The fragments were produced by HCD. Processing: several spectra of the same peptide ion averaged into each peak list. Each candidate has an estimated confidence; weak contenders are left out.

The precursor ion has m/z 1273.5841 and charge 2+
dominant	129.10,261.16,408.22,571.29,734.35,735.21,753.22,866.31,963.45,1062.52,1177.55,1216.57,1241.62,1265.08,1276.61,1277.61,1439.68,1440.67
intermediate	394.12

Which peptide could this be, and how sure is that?
N[+0.9840]YDDEDILKYVDVGATYYFNK 99%

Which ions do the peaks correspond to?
[(261.16, "y2 +NK"), (408.22, "y3 +F"), (571.29, "y4 +Y"), (734.35, "y5 +Y"), (963.45, "y8 +GAT"), (1062.52, "y9 +V"), (1177.55, "y10 +D"), (1276.61, "y11 +V"), (1439.68, "y12 +Y"), (394.12, "b3 +N[+0.9840]YD"), (753.22, "b6 +DED"), (866.31, "b7 +I"), (129.10, "y1-H2O"), (735.21, "b6-H2O"), (1265.08, "prec-NH3^2"), (1277.61, "y11 isotope"), (1440.67, "y12 isotope")]

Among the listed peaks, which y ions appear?
y2, y3, y4, y5, y8, y9, y10, y11 and y12.